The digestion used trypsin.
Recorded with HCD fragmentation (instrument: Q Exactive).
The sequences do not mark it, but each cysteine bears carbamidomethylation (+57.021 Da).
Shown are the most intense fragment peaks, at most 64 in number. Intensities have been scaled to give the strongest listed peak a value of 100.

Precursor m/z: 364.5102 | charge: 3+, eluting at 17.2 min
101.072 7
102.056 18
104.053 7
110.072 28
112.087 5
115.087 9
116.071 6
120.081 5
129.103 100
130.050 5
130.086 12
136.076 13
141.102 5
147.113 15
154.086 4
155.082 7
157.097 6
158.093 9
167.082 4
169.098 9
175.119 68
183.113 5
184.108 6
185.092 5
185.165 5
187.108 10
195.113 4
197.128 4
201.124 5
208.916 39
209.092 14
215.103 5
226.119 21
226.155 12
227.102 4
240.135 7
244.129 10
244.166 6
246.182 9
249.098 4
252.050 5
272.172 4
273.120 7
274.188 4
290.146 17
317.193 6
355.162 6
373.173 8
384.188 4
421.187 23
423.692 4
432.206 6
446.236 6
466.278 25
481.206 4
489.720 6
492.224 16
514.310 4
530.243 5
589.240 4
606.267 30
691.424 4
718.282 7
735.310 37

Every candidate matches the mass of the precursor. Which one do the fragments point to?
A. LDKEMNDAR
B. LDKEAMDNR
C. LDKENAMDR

C = LDKENAMDR. Matched b and y fragment ions: 6 for A, 5 for B and 8 for C.

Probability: 99%
Fragment assignments:
mz,ion
175.119,y1
290.146,y2
421.187,y3
492.224,y4
606.267,y5
735.310,y6
432.206,y7^2
489.720,y8^2
158.093,y1-17
273.120,y2-17
589.240,y5-17
718.282,y6-17
423.692,y7-17^2
481.206,y8-17^2
201.124,a2
355.162,int DKE-18
373.173,int DKE
102.056,immonium E
104.053,immonium M
112.087,immonium R-17